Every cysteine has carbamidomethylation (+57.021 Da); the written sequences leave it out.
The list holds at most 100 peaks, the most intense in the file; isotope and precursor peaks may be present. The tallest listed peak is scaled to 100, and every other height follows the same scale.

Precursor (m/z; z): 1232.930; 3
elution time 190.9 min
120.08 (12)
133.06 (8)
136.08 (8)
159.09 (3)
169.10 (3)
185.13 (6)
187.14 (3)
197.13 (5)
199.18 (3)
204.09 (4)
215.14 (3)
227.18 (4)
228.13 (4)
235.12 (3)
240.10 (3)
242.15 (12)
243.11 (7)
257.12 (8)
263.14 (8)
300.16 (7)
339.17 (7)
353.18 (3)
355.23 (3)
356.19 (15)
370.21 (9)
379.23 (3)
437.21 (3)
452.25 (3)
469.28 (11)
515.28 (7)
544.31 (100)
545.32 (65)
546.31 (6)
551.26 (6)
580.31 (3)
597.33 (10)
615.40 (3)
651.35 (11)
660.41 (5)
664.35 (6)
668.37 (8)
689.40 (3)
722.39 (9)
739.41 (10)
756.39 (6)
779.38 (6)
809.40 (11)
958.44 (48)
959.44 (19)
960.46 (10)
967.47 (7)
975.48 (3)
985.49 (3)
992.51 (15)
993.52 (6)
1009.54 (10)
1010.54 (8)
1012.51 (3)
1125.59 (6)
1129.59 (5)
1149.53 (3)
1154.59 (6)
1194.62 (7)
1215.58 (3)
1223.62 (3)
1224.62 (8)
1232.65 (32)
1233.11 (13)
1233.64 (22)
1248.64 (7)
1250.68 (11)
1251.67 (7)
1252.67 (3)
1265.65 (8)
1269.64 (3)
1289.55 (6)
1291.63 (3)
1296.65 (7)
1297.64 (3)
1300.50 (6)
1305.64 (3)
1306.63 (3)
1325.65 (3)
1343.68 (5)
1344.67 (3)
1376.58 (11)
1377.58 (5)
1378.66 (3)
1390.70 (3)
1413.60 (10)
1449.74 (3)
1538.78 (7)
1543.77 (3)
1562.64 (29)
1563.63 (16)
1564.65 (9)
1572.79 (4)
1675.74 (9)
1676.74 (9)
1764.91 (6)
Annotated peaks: 263.14 (y2 +LM) | 958.44 (y8) | 1289.55 (y11 +DTD) | 1376.58 (y12 +S) | 1562.64 (y14 +GE) | 1675.74 (y15 +I) | 243.11 (b2 +QN) | 356.19 (b3 +L) | 469.28 (b4 +L) | 597.33 (b5 +Q) | 668.37 (b6 +A) | 739.41 (b7 +A) | 1009.54 (b10 +GNV) | 1194.62 (b12 +GQ) | 1265.65 (b13 +A) | 1538.78 (b16 +SGE) | 1764.91 (b18 +LL) | 339.17 (b3-NH3) | 452.25 (b4-NH3) | 580.31 (b5-NH3) | 651.35 (b6-NH3) | 722.39 (b7-NH3) | 992.51 (b10-NH3) | 1248.64 (b13-NH3) | 257.12 (int. GQA) | 300.16 (int. GEL) | 355.23 (int. LLQ) | 370.21 (int. LQQ) | 120.08 (Imm-F) | 959.44 (y8 M+1) | 960.46 (y8 M+2) | 993.52 (b10-NH3 M+1) | 1010.54 (b10 M+1) | 1377.58 (y12 M+1) | 1563.63 (y14 M+1) | 1564.65 (y14 M+2) | 1676.74 (y15 M+1)
Proposed peptide: QNLLQAAGNVGQASGELLQQIGESDTDPHFQDALM via the M+1 peak
Assignment confidence: 90%
Not ruled out: none found
PTMs: none; Chemical formula: C156H247N45O57S; Theoretical neutral mass: 3694.7533 Da; Bonds covered: 17 of 34; Protein's organism: Homo sapiens; Measured neutral mass: 3695.768 Da (M+1 peak); Residues whose order the peaks leave open: Q1-N2, G8-V10, G11-Q12, S14-E16, G22-E23, D25-D27, P28-A33, L34-M35

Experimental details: Sample origin: Homo sapiens. Ions fragmented via HCD.